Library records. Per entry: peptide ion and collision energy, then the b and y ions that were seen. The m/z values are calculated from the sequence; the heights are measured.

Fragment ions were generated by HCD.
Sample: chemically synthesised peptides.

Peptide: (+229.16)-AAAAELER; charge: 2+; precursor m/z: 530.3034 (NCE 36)
175.119;100 y1
301.207;15 b1
304.162;4 y2
372.244;15 b2
417.246;27 y3
443.282;21 b3
514.319;32 b4
617.325;4 y5
643.361;96 b5
688.362;11 y6
756.445;31 b6
759.400;22 y7
885.488;35 b7

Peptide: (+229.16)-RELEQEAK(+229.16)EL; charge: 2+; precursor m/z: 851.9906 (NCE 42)
386.271;96 b1
507.775;8 b6^2
515.314;48 b2
543.293;7 b7^2
618.402;57 y3
628.398;29 b3
689.440;73 y4
721.922;43 b8^2
757.441;100 b4
786.443;41 b9^2
818.482;25 y5
885.499;22 b5
946.541;29 y6
1014.542;63 b6
1075.583;23 y7
1085.579;39 b7
1188.667;14 y8
1317.710;16 y9

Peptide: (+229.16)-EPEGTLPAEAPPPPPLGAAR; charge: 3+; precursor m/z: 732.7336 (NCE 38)
175.119;22 y1
292.679;12 y6^2
341.206;42 y7^2
359.213;33 b1
374.215;5 y4
389.732;41 y8^2
438.259;44 y9^2
486.785;20 y10^2
584.352;18 y6
585.308;11 b3
642.330;13 b4
681.404;38 y7
743.377;62 b5
778.457;70 y8
856.461;100 b6
875.510;61 y9
972.562;95 y10
1024.551;6 b8
1043.600;8 y11
1153.594;18 b9
1172.642;4 y12
1224.631;12 b10

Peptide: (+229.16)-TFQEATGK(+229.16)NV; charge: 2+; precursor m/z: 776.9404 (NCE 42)
232.129;1 y2
331.218;100 b1
478.286;42 b2
589.387;13 y3
606.345;46 b3
646.409;31 y4
661.379;9 b8^2
718.401;6 b9^2
735.387;52 b4
747.456;24 y5
806.425;28 b5
818.493;20 y6
907.472;13 b6
947.536;12 y7
964.494;8 b7
1075.594;5 y8
1222.663;6 y9

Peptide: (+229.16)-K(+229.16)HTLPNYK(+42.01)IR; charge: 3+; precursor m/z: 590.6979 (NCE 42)
175.119;73 y1
288.203;11 y2
294.218;22 b1^2
362.747;57 b2^2
413.271;62 b3^2
416.737;5 y6^2
458.309;10 y3
469.813;40 b4^2
575.361;30 b6^2
587.428;19 b1
621.372;13 y4
656.893;12 b7^2
724.487;6 b2
735.415;15 y5
825.535;6 b3
832.468;100 y6
938.619;8 b4
945.552;20 y7
1046.599;20 y8
1183.658;20 y9

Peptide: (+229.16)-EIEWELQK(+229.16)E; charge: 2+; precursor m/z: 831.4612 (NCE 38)
359.213;100 b1
472.297;44 b2
505.318;43 y2
601.339;86 b3
633.377;35 y3
746.461;39 y4
757.935;17 b8^2
787.419;32 b4
875.504;26 y5
916.461;67 b5
1029.545;26 b6
1061.583;33 y6
1157.604;21 b7
1190.625;18 y7
1303.710;12 y8

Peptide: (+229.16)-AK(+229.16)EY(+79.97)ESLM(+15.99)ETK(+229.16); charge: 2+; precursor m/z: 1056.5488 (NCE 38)
301.207;30 b1
376.276;100 y1
477.323;93 y2
606.366;39 y3
658.465;52 b2
680.352;3 b7^2
753.401;7 y4
753.869;4 b8^2
787.508;47 b3
866.485;5 y5
953.518;16 y6
1030.537;12 b4
1159.580;19 b5
1246.612;10 b6
1359.696;14 b7

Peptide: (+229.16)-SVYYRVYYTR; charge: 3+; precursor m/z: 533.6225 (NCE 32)
175.119;61 y1
276.167;9 y2
301.650;4 y4^2
317.202;10 b1
351.184;1 y5^2
416.271;49 b2
429.235;5 y6^2
439.230;33 y3
449.753;59 b5^2
499.287;16 b6^2
510.767;8 y7^2
579.334;100 b3
580.819;63 b7^2
592.298;10 y8^2
602.293;92 y4
641.833;14 y9^2
662.350;71 b8^2
701.362;84 y5
712.874;69 b9^2
742.397;23 b4